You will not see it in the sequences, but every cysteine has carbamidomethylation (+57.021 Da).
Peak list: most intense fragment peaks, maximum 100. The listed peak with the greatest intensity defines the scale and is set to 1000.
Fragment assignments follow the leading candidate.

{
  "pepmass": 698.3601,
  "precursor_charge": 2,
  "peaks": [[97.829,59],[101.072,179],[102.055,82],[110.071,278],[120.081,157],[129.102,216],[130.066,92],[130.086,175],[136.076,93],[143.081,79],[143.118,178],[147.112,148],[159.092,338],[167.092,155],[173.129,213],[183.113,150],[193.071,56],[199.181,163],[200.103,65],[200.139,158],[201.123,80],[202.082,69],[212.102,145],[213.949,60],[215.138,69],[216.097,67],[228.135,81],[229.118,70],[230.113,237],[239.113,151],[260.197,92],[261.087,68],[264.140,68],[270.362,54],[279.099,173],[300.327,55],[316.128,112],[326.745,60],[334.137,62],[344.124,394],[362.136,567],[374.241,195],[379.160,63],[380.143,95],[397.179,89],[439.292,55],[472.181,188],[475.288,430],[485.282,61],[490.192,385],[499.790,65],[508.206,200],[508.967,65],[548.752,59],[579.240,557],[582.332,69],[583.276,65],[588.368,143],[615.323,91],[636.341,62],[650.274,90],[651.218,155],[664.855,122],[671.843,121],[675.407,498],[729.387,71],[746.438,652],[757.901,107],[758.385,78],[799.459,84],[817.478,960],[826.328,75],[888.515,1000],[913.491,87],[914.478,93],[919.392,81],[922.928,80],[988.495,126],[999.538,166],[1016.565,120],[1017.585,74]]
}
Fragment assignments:
147.112  y1
260.197  y2
374.241  y3
475.288  y4
588.368  y5
675.407  y6
746.438  y7
817.478  y8
888.515  y9
1016.565  y10
279.099  b2
380.143  b3
508.206  b4
579.240  b5
650.274  b6
129.102  y1-H2O
130.086  y1-NH3
799.459  y8-H2O
999.538  y10-NH3
499.790  y10-H2O++
261.087  b2-H2O
362.136  b3-H2O
490.192  b4-H2O
143.081  int AA
173.129  int SI-CO
183.113  int SI-H2O
200.103  int QA
200.139  int NI-CO
201.123  int SI
212.102  int TQ-H2O
215.138  int IT
216.097  int TN
228.135  int NI
230.113  int TQ
101.072  Q immonium
136.076  Y immonium
Best hit: (fo)-YSTQAAASITNIK
Assignment confidence: fairly high, 90%
Explained intensity: 64% | Taxon: Flavobacterium johnsoniae

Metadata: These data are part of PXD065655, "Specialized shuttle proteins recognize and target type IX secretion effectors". The sample originates from Flavobacterium johnsoniae. Cells cross-linked with DSSO, lysed in DDM, anti-GFP agarose pull-down, short SDS-PAGE stacking, in-gel trypsin digest; nanoLC C18 50 cm, Q Exactive Plus, data-dependent top-10 HCD, label-free quantification. The sample: strain: CJ1827 (streptomycin-resistant derivative of ATCC 17061); material: cell lysate; medium: Casitone Yeast Extract (CYE); extract: anti-GFP co-immunoprecipitation after DSSO cross-linking. The proteins had been digested by trypsin. Analysis was carried out on Q Exactive Plus. Note that fragments of known charge are reported as if singly charged.